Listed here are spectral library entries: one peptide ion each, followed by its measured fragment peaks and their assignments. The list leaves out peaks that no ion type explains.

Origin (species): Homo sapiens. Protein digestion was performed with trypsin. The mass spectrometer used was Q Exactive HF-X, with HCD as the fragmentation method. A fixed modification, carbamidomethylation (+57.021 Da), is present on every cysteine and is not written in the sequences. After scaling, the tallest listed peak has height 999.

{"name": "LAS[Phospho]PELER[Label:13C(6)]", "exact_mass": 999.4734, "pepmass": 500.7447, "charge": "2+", "mzs": [227.103, 239.044, 254.150, 310.181, 325.185, 352.127, 359.695, 395.214, 423.267, 451.753, 469.233, 534.299, 552.309, 632.338, 649.362, 718.384, 789.421, 798.348, 816.363, 887.394], "intensities": [33, 40, 160, 115, 487, 157, 745, 383, 422, 36, 22, 97, 316, 25, 999, 501, 500, 45, 81, 45], "ion": ["internal PE", "internal AS[Phospho]", "b3-H3PO4", "y2", "y5^2", "b3", "y6-H3PO4^2", "y7-H3PO4^2", "y3", "precursor-H3PO4^2", "internal PELE", "y4-H2O", "y4", "y5-NH3", "y5", "y6-H3PO4", "y7-H3PO4", "y6-H2O", "y6", "y7"]}
Match confidence: 0.99

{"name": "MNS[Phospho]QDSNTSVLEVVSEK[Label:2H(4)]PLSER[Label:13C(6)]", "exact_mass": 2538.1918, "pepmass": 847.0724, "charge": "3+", "mzs": [215.140, 229.065, 243.134, 246.091, 315.113, 443.170, 478.276, 527.811, 577.345, 607.352, 641.873, 698.410, 739.473, 747.938, 791.463, 814.417, 841.981, 868.518, 899.005, 934.009, 942.523, 955.548, 1000.036, 1054.616, 1064.069, 1098.579, 1153.685, 1282.728, 1395.811], "intensities": [127, 211, 273, 441, 225, 138, 174, 177, 174, 918, 145, 332, 397, 167, 381, 260, 381, 286, 329, 108, 738, 999, 674, 954, 138, 425, 469, 440, 415], "ion": ["internal LE-CO", "b2-NH3", "internal LE", "b2", "b3-H3PO4", "b4-H3PO4", "y8^2", "y9^2", "y10^2", "y5", "y11^2", "y12^2", "y6", "y13^2", "y14^2", "precursor-H3PO4^3", "y15^2", "y7", "y16^2", "y17-NH3^2", "y17^2", "y8", "y18^2", "y9", "y19^2", "y20-H3PO4^2", "y10", "y11", "y12"]}
Match confidence: 0.99